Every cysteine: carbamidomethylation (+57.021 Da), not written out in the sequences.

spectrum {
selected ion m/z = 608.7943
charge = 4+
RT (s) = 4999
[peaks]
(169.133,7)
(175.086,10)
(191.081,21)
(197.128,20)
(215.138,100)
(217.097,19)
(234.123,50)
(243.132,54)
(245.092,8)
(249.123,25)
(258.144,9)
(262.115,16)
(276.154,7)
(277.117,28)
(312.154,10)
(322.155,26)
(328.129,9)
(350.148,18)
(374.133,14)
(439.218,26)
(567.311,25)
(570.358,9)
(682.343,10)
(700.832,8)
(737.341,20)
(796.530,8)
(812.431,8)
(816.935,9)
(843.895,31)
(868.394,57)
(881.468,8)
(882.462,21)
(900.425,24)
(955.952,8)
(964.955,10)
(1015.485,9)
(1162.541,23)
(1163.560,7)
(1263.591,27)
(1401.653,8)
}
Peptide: LENFELSQAHTFFWDKYEK
Confidence in the match: 0.99
Theoretical neutral mass: 2431.1485 Da
Share of listed intensity explained: 61%
Backbone bonds with an ion: 12 of 18
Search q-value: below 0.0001
Source protein: Aminopeptidase (pepC, A0AAX1K125)
Organism: Streptococcus mutans
Marked peaks: a2 215.138, NF-CO internal 234.123, b2 243.132, TF internal 249.123, y2-H2O 258.144, NF internal 262.115, y2 276.154, FE internal 277.117, y3 439.218, y4 567.311, y5 682.343, y10++ 700.832, y13++ 843.895, y14++ 900.425, y15-H2O++ 955.952, y15++ 964.955, y7 1015.485, y8 1162.541, y9 1263.591

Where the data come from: The sample is from Streptococcus mutans serotype C. Bligh and Dyer protein extraction, trypsin/Lys-C digestion, nanoLC on C18 with a 260 min gradient, Q Exactive HF Orbitrap, label-free, data-dependent acquisition. Sample details: material: cytoplasmic membrane; medium: Terleckyj defined medium; genotype: srtA deletion. Enzyme used for proteolysis: trypsin. Note that the instrument was Q Exactive HF.